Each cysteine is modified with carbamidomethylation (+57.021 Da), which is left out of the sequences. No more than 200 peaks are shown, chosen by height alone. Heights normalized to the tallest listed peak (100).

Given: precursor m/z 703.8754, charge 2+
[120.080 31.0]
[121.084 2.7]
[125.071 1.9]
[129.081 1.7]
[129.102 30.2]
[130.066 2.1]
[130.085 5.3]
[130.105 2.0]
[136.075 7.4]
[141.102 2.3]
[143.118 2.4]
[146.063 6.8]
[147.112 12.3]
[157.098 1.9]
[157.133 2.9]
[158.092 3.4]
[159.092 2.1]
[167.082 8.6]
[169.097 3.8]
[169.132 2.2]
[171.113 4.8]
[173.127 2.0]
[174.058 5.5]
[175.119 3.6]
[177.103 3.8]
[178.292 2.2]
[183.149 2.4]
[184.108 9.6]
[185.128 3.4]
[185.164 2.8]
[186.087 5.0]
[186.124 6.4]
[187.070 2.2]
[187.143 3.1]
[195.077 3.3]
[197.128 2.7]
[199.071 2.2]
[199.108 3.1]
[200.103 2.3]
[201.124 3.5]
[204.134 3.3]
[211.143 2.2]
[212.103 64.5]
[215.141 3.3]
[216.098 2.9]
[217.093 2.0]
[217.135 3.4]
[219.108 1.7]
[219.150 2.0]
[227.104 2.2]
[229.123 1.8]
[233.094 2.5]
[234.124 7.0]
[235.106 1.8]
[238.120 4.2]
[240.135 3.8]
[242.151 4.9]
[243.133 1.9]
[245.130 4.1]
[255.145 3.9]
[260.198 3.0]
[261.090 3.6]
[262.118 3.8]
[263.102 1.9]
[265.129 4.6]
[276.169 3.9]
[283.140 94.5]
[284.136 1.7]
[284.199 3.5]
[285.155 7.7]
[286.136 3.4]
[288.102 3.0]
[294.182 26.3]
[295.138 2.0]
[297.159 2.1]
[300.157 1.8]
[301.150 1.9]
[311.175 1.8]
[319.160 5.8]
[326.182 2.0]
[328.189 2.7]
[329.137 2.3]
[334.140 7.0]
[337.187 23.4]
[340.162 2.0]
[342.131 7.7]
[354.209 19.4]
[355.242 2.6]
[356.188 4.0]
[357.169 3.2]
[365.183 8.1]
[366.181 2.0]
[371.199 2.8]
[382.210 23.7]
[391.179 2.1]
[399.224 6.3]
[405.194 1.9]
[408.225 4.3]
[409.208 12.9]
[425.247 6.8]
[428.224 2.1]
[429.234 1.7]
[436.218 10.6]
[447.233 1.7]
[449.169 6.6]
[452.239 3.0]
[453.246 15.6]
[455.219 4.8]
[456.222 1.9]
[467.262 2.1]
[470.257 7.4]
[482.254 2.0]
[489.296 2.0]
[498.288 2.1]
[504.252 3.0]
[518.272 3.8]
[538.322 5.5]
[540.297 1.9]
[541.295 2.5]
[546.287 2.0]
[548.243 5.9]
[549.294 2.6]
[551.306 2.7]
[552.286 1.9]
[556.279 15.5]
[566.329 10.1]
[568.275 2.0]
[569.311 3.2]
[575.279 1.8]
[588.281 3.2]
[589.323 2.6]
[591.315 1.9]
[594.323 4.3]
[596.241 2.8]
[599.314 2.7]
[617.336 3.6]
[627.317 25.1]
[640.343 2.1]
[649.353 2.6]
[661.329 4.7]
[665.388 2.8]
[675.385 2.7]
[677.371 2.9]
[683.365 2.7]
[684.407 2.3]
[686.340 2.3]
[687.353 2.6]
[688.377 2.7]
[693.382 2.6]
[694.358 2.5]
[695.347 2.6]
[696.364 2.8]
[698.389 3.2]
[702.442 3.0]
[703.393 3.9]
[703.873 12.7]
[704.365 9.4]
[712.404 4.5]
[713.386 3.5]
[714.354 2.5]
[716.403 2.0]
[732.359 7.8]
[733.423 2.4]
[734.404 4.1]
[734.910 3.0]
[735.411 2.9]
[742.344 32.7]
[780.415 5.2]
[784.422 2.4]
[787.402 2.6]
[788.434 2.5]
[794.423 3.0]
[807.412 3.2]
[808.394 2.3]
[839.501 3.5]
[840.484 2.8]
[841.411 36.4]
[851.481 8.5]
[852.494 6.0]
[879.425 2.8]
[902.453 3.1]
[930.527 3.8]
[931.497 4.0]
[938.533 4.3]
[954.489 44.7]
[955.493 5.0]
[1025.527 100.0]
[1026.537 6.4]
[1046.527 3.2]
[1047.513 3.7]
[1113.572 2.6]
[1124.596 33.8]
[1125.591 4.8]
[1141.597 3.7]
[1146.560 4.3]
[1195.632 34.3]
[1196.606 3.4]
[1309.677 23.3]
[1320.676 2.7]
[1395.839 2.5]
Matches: {"PNAVALVDAFDFK": "90%"}
Formula: C66H99N15O19
Calculated mass: 1405.7242 Da
Precursor error: +8.6 ppm
Explained intensity: 62%
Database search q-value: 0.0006
Order not shown by the fragments: none
Fragment assignments: Imm-F = 120.080; Imm-F isotope = 121.084; y1-H2O = 129.102; y1-NH3 = 130.085; y1-H2O isotope = 130.105; AV-CO internal = 143.118; y1 = 147.112; AL-CO internal = 157.133; NA-CO internal = 158.092; AV internal = 171.113; a2 = 184.108; AL internal = 185.128; NA internal = 186.087; DA internal = 187.070; b2-NH3 = 195.077; b2 = 212.103; FD-CO internal = 235.106; AVA internal = 242.151; a3 = 255.145; FD internal = 263.102; b3-H2O = 265.129; y2-H2O = 276.169; b3 = 283.140; VAL internal = 284.199; NAV internal = 285.155; y2 = 294.182; LVD internal = 328.189; DAF internal = 334.140; b4-NH3 = 365.183; b4 = 382.210; ALVD internal = 399.224; y3 = 409.208; b5-NH3 = 436.218; DAFD internal = 449.169; b5 = 453.246; b6-NH3 = 549.294; y4 = 556.279; b6 = 566.329; y11-H2O 2+ = 589.323; y5 = 627.317; b7 = 665.388; prec-NH3 2+ = 695.347; prec 2+ = 703.873; y6 = 742.344; b8 = 780.415; y7 = 841.411; y8 = 954.489; y8 isotope = 955.493; y9 = 1025.527; y9 isotope = 1026.537; b11 = 1113.572; y10 = 1124.596; y10 isotope = 1125.591; y11 = 1195.632; y12 = 1309.677

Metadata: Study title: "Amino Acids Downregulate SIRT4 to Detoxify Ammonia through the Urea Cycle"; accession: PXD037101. The sample comes from Mus musculus. Conditions of this sample: material: liver; extract: carbamyl-lysine peptide immunoenrichment. Proteins were cut into peptides with trypsin. The measurements used Orbitrap Fusion Lumos as the mass spectrometer and HCD for fragmentation.